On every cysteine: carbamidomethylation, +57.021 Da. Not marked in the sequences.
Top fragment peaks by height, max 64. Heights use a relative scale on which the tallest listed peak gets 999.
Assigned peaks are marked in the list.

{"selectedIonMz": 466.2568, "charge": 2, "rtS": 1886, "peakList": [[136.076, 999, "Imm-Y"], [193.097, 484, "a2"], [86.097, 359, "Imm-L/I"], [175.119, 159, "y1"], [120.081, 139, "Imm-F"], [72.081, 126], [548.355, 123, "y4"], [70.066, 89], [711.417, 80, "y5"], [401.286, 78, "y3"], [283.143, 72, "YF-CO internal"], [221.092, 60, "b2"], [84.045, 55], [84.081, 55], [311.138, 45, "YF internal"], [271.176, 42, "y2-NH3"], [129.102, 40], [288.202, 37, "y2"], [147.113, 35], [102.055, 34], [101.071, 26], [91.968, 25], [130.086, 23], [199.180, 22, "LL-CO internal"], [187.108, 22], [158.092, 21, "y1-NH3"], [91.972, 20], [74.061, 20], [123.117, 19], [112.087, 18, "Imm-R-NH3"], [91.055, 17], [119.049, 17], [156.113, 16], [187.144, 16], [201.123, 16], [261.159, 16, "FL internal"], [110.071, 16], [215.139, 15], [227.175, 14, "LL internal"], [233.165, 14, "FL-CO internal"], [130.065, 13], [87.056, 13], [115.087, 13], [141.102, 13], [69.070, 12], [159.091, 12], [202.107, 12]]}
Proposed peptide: GYYFLLR [98%]
Formula: C47H66N10O10
Explained intensity: 78%
Cleavages seen: 5 of 6
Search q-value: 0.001
Observed mass: 930.499 Da
Order not fixed by the main ion series: G1-Y2

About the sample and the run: The protease used was trypsin. Mass spectrometer: Q Exactive. Fragmentation method: HCD.